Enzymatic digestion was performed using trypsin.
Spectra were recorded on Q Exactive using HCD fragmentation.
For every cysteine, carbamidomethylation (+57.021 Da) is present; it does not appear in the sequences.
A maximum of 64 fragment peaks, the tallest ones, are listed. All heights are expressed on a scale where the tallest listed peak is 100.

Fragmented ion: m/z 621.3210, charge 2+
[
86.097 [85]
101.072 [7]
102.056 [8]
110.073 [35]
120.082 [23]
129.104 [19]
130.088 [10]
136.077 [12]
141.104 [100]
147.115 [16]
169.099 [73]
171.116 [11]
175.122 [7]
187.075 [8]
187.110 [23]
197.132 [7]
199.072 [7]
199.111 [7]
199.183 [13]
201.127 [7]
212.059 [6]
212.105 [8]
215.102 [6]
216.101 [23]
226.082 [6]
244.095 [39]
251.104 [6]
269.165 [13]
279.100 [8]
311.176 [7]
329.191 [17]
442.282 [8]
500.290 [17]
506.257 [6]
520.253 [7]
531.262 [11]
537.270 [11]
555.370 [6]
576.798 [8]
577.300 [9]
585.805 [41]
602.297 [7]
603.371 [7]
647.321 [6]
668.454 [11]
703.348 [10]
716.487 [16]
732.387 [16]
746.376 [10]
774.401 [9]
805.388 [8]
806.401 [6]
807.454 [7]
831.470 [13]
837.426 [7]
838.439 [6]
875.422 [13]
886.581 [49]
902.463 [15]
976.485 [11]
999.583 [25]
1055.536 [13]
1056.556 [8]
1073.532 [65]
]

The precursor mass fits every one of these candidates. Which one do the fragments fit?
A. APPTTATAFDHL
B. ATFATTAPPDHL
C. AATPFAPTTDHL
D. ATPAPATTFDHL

It's A: APPTTATAFDHL.

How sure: 99%
Annotated peaks: y2 = 269.165, y4 = 531.262, y5 = 602.297, y6 = 703.348, y7 = 774.401, y8 = 875.422, y9 = 976.485, y10 = 1073.532, y10^2 = 537.270, y11^2 = 585.805, b2 = 169.099, y10-18 = 1055.536, y11-18^2 = 576.798, a2 = 141.104, PT-28 internal = 171.116, PT internal = 199.111, immonium L/I = 86.097, immonium H = 110.073, immonium F = 120.082, y11-18^2+i = 577.300